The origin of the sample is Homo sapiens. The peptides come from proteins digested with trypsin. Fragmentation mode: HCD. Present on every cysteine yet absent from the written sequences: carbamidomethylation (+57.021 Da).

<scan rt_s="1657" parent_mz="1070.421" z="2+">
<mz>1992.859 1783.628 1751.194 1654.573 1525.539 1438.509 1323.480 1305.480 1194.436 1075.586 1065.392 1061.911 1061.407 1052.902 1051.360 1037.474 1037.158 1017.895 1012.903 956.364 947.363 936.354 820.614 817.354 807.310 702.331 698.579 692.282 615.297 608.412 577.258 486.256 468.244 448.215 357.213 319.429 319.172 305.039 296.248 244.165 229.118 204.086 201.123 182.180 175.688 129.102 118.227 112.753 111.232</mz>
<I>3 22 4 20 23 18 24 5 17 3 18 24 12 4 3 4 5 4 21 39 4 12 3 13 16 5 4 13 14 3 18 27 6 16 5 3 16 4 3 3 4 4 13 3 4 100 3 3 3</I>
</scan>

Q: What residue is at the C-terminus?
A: Arginine, written R.

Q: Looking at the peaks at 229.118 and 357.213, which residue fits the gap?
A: The spacing comes out at 128.095. That corresponds to lysine (K), residue mass 128.095.

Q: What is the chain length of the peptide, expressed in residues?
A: The peptide has 18 residues.

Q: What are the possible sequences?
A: DIKEESDEEEEDDEESGR - 99%

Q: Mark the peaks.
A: 201.12 -> a2, 229.12 -> b2, 319.17 -> y3, 357.21 -> b3, 448.22 -> y4, 468.24 -> b4-H2O, 486.26 -> b4, 577.26 -> y5, 615.30 -> b5, 692.28 -> y6, 702.33 -> b6, 807.31 -> y7, 817.35 -> b7, 936.35 -> y8, 947.36 -> y16-H2O++, 956.36 -> y16++, 1012.90 -> y17++, 1061.41 -> parent-H2O++, 1061.91 -> parent-NH3++, 1065.39 -> y9, 1194.44 -> y10, 1305.48 -> y11-H2O, 1323.48 -> y11, 1438.51 -> y12, 1525.54 -> y13, 1654.57 -> y14, 1783.63 -> y15